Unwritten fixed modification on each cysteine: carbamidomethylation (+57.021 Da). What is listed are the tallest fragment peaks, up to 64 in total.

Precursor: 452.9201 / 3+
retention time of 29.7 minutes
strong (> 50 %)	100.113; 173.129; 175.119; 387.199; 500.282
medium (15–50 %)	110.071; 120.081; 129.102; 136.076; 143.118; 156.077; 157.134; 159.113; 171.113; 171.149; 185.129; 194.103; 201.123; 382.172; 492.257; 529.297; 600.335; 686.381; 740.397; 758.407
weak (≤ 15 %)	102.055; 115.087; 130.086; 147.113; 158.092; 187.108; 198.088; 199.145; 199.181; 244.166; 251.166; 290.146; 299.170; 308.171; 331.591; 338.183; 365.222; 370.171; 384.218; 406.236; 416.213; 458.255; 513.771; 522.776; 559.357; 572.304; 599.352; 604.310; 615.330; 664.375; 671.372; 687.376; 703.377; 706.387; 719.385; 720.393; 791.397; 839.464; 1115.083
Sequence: KSEALAASVLPDR
Chance of being right: 99%
Elemental formula: C58H101N17O20
Calculated mass: 1355.7409 Da
Error: -1.8 ppm
Bonds covered: 9 of 12
Protein match: Small ribosomal subunit protein uS5 (rpsE, P9WH33)
Position in protein: 206-218
Species: Mycobacterium tuberculosis
Observed mass: 1355.738 Da
Matched peaks:
E immonium 102.055
y1-NH3 158.092
y1 175.119
y3 2+ 194.103
y2 290.146
y3-NH3 370.171
y3 387.199
b4 416.213
y4 500.282
b5 529.297
y5 599.352
b6 600.335
b7 671.372
y6 686.381
b8-H2O 740.397
b8 758.407
b9-H2O 839.464

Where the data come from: The study covers Homo sapiens and Mycobacterium tuberculosis H37Rv. The sample: material: exhaled breath condensate; extract: total protein, trypsin digest. Peptides were produced with trypsin as the protease. MS/MS acquired on Q Exactive HF-X.